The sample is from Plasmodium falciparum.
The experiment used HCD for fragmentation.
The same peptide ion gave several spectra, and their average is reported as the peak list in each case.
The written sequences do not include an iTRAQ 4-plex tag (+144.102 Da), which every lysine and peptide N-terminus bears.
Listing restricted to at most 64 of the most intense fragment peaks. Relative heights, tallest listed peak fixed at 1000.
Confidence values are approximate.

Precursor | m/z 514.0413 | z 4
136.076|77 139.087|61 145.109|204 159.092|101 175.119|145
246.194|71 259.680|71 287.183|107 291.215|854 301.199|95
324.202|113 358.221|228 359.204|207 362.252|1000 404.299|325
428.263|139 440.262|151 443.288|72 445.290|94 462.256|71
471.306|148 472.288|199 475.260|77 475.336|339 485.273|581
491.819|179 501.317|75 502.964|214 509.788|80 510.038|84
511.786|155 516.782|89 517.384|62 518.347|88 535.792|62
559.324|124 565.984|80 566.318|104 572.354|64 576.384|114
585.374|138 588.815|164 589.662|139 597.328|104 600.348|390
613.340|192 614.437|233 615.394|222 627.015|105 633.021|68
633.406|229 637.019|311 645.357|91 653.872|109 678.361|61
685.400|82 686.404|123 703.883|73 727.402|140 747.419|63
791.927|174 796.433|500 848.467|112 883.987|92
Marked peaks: 175.119 = y1 +R, 259.680 = y3²⁺ +AK, 324.202 = y4²⁺ +E, 462.256 = y6²⁺ +FE, 597.328 = y8²⁺ +NR, 653.872 = y9²⁺ +L, 727.402 = y10²⁺ +F, 485.273 = y10³⁺, 791.927 = y11²⁺ +E, 848.467 = y12²⁺ +L, 565.984 = y12³⁺, 883.987 = y13²⁺ +A, 589.662 = y13³⁺, 613.340 = y14³⁺ +A, 287.183 = b2 +AA, 358.221 = b3 +A, 471.306 = b4 +L, 600.348 = b5 +E, 747.419 = b6 +F, 703.883 = b11²⁺, 627.015 = b14³⁺ +EAK, 588.815 = y8-NH3²⁺, 645.357 = y9-NH3²⁺, 572.354 = a5, 509.788 = parent-NH3⁴⁺, 145.109 = tag ion, 510.038 = parent-NH3⁴⁺ 13C, 566.318 = y12³⁺ 13C
Ranking: {"AAALEFLNRFEEAKR": "confident"}
PTMs: only the fixed ones
Chemical formula: C87[13C]6H149N25[15N]2O25
Calculated mass: 2052.1360 Da
Bonds covered: 11 of 14
Order not fixed by the main ion series: N8-R9, F10-E11, A13-K14